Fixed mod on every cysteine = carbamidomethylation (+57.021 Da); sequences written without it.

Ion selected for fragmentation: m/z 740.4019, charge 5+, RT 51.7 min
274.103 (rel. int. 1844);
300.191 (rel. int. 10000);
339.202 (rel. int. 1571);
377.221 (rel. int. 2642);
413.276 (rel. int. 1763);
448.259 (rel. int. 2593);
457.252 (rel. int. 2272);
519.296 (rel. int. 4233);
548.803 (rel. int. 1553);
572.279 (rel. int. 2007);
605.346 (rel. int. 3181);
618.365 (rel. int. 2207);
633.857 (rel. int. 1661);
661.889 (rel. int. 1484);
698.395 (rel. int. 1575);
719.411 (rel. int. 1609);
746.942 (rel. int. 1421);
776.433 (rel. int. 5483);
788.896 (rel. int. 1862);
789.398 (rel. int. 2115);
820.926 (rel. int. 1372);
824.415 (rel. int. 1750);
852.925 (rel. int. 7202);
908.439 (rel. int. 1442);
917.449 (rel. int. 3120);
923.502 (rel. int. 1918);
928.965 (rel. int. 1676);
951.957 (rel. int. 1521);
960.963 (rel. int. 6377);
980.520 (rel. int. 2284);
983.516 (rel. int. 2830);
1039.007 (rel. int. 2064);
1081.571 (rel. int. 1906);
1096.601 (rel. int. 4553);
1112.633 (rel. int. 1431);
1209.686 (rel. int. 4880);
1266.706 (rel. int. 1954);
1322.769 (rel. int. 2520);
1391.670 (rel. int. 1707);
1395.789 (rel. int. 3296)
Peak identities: 377.22: y3+ +MVK; 448.26: y4+ +A; 519.30: y5+ +A; 618.37: y6+ +V; 719.41: y7+ +T; 776.43: y8+ +G; 923.50: y9+ +F; 980.52: y10+ +G; 1081.57: y11+ +T; 1391.67: y13+ +YM(ox); 788.90: y15++ +GK; 824.42: y16++ +A; 852.93: y17++ +G; 917.45: y18++ +E; 960.96: y19++ +S; 1039.01: y21++ +GV; 300.19: b3+ +SVL; 413.28: b4+ +L; 1112.63: b10+; 1395.79: b13+ +SPV; 698.40: b13++; 820.93: y17-CH4SO++; 908.44: y18-H2O++; 928.97: y19-CH4SO++; 951.96: y19-H2O++; 274.10: SEG internal; 789.40: y15++ M+1
Best candidate: SVLLTAEELRSPVILGVSEGAGKYM(ox)TGFGTVAAMVK
P(correct): 99%
Formula: C164H273N41O51S2 | Calculated monoisotopic mass: 3696.9471 Da | Precursor mass error: +7.0 ppm | Intensity explained: 71% | Source protein: Fructose-1,6-bisphosphate aldolase, class II (fba, C7G5D8) | Protein positions: 32-67

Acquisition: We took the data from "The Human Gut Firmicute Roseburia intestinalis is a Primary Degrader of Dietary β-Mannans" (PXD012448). Species of origin: Roseburia intestinalis L1-82. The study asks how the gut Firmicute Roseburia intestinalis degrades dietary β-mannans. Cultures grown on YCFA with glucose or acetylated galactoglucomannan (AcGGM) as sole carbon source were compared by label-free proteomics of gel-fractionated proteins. The protease here was trypsin. The mass spectrometer used was Q Exactive, with HCD as the fragmentation method.